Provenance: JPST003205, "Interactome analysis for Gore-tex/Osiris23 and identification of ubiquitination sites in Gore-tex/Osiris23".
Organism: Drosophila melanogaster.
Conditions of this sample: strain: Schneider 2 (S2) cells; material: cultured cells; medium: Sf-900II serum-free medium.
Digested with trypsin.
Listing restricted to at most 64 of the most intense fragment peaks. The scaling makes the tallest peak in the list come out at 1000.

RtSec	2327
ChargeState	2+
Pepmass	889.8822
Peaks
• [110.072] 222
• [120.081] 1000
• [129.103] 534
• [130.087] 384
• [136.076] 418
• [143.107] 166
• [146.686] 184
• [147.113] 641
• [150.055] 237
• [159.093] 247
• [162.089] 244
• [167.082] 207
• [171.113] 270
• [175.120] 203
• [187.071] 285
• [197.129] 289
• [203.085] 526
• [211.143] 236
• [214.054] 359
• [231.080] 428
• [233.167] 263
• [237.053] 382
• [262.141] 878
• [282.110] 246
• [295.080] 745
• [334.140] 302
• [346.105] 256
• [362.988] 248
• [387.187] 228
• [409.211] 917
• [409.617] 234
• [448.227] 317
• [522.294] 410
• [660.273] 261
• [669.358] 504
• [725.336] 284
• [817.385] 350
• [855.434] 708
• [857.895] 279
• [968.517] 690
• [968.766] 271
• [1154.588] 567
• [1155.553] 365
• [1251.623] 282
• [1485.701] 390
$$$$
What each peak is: y1 +K = 147.113; y2 +D = 262.141; y3 +F = 409.211; y4 +L = 522.294; y5 +F = 669.358; y7 +GE = 855.434; y8 +L = 968.517; y10 +GE = 1154.588; b2 +M[Oxidation]M[Oxidation] = 295.080; y1-H2O = 129.103; y1-NH3 = 130.087; b2-CH4SO = 231.080; precursor-CH4SO^2 = 857.895; LG internal = 171.113; GE internal = 187.071; GEF internal = 334.140; F immonium = 120.081
Match: M[Oxidation]M[Oxidation]DTNGELGEFLFDK
Assignment confidence: 0.99
Elemental formula: C76H115N17O28S2; Bond coverage: 9 of 14; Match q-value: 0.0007; Order not shown by the fragments: D3-N5, G6-E7, G9-E10